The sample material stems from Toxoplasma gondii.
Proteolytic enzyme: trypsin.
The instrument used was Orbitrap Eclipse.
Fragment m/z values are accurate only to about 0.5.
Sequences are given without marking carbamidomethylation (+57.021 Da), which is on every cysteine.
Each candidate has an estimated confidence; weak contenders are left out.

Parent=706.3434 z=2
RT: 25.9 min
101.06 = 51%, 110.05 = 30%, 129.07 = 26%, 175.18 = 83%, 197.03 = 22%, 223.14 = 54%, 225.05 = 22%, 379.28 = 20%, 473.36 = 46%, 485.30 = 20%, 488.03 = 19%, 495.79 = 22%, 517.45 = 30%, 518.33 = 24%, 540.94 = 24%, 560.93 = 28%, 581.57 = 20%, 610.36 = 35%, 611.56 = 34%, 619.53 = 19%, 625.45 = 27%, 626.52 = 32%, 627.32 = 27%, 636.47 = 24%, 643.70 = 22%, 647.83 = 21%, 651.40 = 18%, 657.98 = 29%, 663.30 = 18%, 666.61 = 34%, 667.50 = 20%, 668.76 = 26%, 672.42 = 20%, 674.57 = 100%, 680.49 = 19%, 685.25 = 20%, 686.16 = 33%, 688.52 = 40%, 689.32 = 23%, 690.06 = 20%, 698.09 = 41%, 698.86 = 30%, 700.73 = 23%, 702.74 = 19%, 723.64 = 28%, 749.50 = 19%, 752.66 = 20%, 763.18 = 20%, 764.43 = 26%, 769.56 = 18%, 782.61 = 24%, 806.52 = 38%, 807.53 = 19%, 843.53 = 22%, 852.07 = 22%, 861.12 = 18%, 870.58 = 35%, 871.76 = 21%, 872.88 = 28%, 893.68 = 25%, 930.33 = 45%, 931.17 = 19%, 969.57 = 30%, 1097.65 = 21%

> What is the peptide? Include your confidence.
  SYQYM[Oxidation]LHGQIR	0.99

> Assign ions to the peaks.
110.05 is immonium H, 175.18 is y1, 223.14 is a2, 379.28 is b3, 473.36 is y4, 517.45 is y8(2+), 581.57 is y9(2+), 610.36 is y5, 619.53 is b10(2+), 870.58 is y7, 871.76 is y7+i

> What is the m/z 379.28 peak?
m/z 379.28 is labelled b3, which refers to the first 3 residues (SYQ), charge 1+.